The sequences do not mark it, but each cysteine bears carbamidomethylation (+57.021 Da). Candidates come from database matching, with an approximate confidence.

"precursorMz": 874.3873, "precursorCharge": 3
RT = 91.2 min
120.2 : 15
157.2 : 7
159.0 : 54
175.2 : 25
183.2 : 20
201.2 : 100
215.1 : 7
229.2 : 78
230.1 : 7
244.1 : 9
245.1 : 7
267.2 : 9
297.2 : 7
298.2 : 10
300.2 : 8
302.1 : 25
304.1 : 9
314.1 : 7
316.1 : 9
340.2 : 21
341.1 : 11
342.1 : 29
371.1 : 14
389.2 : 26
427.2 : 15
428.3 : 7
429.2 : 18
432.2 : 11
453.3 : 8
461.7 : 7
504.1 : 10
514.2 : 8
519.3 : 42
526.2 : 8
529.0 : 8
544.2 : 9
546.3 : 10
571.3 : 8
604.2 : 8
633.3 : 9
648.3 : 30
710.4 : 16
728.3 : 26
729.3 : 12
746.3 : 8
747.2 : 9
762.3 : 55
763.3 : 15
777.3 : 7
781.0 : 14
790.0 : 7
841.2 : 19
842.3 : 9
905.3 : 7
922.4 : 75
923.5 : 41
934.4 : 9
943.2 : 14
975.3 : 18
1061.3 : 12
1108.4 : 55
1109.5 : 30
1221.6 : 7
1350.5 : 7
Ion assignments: y1 175.2, y2 304.1, y3 432.2, y4 519.3, y5 648.3, y6 762.3, y7 922.4, y7²⁺ 461.7, y8 1108.4, y9 1221.6, y10 1350.5, y12²⁺ 781.0, y16²⁺ 975.3, b2 229.2, b3 342.1, b4 429.2, b4²⁺ 215.1, b5 544.2, b10 1061.3, y1-H2O 157.2, y7-NH3 905.3, b5-H2O 526.2, a2 201.2, a3 314.1, imm. W 159.0, y6 isotope 763.3, y7 isotope 923.5, y8 isotope 1109.5
Sequences that fit:
1. DILSDEPGM[Oxidation]SPLEIWCNESQER (prob. 99%)
PTMs: oxidation on M9
Monoisotopic mass: 2620.1421 Da
Mass error: -0.8 ppm
Share of listed intensity explained: 65%
Bond coverage: 16 of 21
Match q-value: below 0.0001

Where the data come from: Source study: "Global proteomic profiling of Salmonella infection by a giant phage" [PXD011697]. Species: Salmonella phage SPN3US. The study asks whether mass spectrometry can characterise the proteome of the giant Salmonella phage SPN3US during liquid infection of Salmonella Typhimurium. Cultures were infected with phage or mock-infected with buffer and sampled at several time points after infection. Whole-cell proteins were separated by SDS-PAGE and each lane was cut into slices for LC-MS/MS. Experimental condition: material: cells; medium: M9CA medium with glucose. Proteolytic enzyme: trypsin. Instrument = Orbitrap Fusion Lumos. MS2 resolution: low (0.5 m/z tolerance).